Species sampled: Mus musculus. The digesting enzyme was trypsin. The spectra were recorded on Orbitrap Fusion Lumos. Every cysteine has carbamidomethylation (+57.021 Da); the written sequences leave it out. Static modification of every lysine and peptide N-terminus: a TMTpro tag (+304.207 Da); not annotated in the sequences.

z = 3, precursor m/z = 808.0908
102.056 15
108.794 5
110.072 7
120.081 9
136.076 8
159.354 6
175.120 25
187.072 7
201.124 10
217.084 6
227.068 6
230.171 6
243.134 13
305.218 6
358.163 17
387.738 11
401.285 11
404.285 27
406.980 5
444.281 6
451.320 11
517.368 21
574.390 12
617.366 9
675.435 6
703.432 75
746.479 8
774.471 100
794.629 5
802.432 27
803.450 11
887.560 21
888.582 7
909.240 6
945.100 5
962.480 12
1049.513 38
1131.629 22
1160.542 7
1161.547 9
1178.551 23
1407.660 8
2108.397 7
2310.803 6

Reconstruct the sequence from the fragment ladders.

The precursor at m/z 808.0908 with charge 3+ has a neutral mass of 2421.251 Da.

y series (read from the C-terminus; start 19.018, water plus a proton):
y1 175.120: +156.102 = R
y3 401.285: +226.165 = maybe L/I + L/I
y5 617.366: +216.081 = possibly D + T, or E + S (order not shown)
y7 802.432: +185.066 = possibly A + N, or G + Q (order not shown)
y8 962.480: +160.048 = C(+57.02)
y9 1049.513: +87.033 = S
y10 1178.551: +129.038 = E
Beyond the last y ion, up to the whole peptide (MH+): 1243.71 = residues left unassigned

Beginning at a proton (1.007), read the b ions from the N-terminus:
b1 404.285: +403.278 = V with the terminal +304.21
b2 517.368: +113.083 = L/I
b3 574.390: +57.022 = G
b4 703.432: +129.042 = E
b5 774.471: +71.039 = A
b6 887.560: +113.089 = L/I
b8 1131.629: +244.069 = possibly D + E, or M(+15.99) + P (order not shown)

b 1131.629 plus y 1178.551 differs from the neutral mass plus two protons by 113.09 = L/I

Together the steps give VLGEAL(244.069 Da)LESC(185.066 Da)(216.081 Da)(226.165 Da)R, with each open stretch written as its mass. Each L may be isoleucine.

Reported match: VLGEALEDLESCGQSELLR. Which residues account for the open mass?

244.069 = ED (calculated 244.070)
185.066 = GQ (calculated 185.080)
216.081 = SE (calculated 216.075)
226.165 = LL (calculated 226.168)
Peptide mass: 2421.238 Da (calculated).

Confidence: high, 99%
Ions assigned: [(102.056, "imm. E"), (175.120, "y(1)"), (187.072, "internal GE"), (217.084, "internal ES"), (243.134, "internal LE"), (305.218, "tag ion"), (358.163, "internal LED"), (401.285, "y(3)"), (404.285, "b(1)"), (517.368, "b(2)"), (574.390, "b(3)"), (617.366, "y(5)"), (675.435, "a(4)"), (703.432, "b(4)"), (746.479, "a(5)"), (774.471, "b(5)"), (802.432, "y(7)"), (887.560, "b(6)"), (962.480, "y(8)"), (1049.513, "y(9)"), (1131.629, "b(8)"), (1160.542, "y(10)-H2O"), (1161.547, "y(10)-H2O 13C"), (1178.551, "y(10)")]